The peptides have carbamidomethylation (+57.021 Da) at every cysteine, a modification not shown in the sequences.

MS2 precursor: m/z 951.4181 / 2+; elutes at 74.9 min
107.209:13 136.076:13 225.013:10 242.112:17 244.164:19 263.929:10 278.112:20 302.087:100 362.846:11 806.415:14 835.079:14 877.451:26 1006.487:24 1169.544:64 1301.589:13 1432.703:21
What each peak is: 806.415 = y7, 877.451 = y8 +A, 1006.487 = y9 +E, 1169.544 = y10 +Y, 136.076 = imm(Y)
Best hit: ACTADDVYEAGFEQVAR 0.90
Modified residues: only the fixed ones; Molecular formula: C80H120N22O30S; Matched intensity: 36%; Cleavages seen: 4 of 16; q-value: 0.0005; Order not fixed by the main ion series: A1-V7, G11-R17

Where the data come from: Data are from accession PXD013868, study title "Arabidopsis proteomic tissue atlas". Organism(s): Arabidopsis thaliana. Recorded for this sample: strain: Columbia-0; genotype: wild type. Peptides were produced with trypsin as the protease. Fragmentation: HCD; instrument: Q Exactive HF.